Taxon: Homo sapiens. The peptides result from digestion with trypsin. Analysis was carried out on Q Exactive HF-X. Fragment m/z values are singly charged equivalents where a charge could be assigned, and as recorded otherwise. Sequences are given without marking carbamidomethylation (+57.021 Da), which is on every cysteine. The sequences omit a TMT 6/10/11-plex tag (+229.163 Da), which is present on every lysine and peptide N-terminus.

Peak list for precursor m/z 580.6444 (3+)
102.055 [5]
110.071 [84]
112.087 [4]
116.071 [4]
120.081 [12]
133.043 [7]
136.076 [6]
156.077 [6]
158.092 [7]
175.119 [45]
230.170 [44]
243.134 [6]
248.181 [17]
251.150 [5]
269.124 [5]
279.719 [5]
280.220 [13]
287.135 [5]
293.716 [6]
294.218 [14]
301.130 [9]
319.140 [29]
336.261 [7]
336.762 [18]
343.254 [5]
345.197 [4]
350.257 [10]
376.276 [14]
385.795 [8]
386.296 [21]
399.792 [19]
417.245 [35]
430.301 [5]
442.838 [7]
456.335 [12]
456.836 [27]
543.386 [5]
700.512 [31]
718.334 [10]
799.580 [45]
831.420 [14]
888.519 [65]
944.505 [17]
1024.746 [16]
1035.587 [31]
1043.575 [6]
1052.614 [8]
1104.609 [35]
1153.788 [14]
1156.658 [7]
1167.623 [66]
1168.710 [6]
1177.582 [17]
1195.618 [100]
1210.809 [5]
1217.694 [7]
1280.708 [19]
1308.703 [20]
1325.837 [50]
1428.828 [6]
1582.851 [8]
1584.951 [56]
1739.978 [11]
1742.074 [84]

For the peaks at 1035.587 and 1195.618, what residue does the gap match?
Difference 160.031, in line with cysteine (C) with carbamidomethylation (residue mass 160.031).

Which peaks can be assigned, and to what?
  110.071 immonium H
  120.081 immonium F
  133.043 immonium C(cam)
  136.076 immonium Y
  230.170 intact tag
  301.130 y2-H2O
  319.140 y2
  345.197 b1
  888.519 b4
  1035.587 b5
  1167.623 a6
  1195.618 b6
  1280.708 a7
  1308.703 b7

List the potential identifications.
DKADFCIIHY - very strong, 99%

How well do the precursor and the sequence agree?
Computed m/z 580.6446, giving -0.3 ppm error.

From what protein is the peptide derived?
Myosin-10 (MYH10, P35580), residues 571 to 580; number of other genes with the same peptide: 1.

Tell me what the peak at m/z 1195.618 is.
It is b6 at m/z 1195.618: the first 6 residues (DKADFC), charge 1+.

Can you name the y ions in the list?
y2.